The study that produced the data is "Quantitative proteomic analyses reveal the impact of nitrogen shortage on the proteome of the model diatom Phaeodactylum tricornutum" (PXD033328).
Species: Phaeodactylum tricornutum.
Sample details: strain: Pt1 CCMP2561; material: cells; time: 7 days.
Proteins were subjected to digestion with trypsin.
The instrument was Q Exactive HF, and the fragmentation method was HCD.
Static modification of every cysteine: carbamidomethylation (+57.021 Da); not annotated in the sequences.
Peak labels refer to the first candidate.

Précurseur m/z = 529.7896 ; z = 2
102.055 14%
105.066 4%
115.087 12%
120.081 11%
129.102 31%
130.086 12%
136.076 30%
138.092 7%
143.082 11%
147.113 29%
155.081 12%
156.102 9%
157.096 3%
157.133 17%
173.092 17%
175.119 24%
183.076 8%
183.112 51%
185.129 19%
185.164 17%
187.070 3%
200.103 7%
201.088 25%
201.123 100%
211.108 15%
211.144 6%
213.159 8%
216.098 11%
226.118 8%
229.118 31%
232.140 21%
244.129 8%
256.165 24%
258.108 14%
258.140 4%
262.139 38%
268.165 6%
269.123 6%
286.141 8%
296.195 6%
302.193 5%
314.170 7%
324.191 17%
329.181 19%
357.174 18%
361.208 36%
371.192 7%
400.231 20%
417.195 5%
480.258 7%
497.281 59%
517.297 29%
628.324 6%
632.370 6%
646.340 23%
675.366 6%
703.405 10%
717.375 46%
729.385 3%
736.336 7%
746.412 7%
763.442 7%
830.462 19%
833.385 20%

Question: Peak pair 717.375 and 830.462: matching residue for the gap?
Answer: Peak-to-peak difference 113.087; matches leucine or isoleucine (L/I), residue mass 113.084.

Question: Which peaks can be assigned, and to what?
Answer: a1 = 102.055; y1-H2O = 129.102; y1-NH3 = 130.086; y1 = 147.113; a2 = 201.123; b2-H2O = 211.108; b2 = 229.118; y2-H2O = 244.129; internal GVV = 256.165; internal AEG = 258.108; y2 = 262.139; internal EGV = 286.141; internal IAE = 314.170; b3-H2O = 324.191; internal AEGV = 357.174; y3 = 361.208; internal IAEG = 371.192; y5 = 517.297; y6-H2O = 628.324; y6 = 646.340; y7 = 717.375; y8 = 830.462

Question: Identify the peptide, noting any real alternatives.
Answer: EVIAEGVVDK
P(correct): 99%

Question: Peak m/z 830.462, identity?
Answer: m/z 830.462 corresponds to y8, i.e. the last 8 residues (IAEGVVDK), charge 1+.